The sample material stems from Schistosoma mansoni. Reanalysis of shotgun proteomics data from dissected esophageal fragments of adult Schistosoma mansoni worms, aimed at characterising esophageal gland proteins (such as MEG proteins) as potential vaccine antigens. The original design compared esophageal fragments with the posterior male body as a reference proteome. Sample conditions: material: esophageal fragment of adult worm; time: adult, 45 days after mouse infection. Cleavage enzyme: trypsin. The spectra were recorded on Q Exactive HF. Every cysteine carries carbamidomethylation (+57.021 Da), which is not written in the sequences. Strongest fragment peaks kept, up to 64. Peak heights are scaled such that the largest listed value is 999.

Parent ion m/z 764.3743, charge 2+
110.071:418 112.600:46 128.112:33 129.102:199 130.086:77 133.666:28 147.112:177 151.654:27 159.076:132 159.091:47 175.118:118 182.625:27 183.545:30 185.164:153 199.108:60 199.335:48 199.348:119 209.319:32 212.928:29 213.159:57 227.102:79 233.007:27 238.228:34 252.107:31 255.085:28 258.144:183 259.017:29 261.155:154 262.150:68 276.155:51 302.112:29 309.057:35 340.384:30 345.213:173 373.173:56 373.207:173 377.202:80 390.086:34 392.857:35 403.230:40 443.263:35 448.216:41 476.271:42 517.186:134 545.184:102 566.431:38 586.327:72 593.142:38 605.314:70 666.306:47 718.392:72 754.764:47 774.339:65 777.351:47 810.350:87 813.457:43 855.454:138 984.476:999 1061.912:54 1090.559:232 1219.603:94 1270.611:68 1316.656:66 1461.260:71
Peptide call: SAVDWNHIEVTEK - 0.99
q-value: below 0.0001 | Source protein: Putative cortactin (A0A3Q0KVC0) | Location: 84-96 | Taxon: Schistosoma mansoni | Precursor neutral mass: 1526.734 Da | Residues the ladder does not order: S1-A2, W5-N6
Ion assignments:
147.112: y1
276.155: y2
377.202: y3
476.271: y4
605.314: y5
718.392: y6
855.454: y7
1270.611: y10
159.076: b2
258.144: b3
373.173: b4
810.350: b7
129.102: y1-H2O
130.086: y1-NH3
110.071: imm. H
159.091: imm. W
Likely interfering peptide: IVPETSTDEVLPTK/2 at m/z 764.91, with b2 213.159, y3 345.213, y10 1090.559, y11 1219.603, y12 1316.656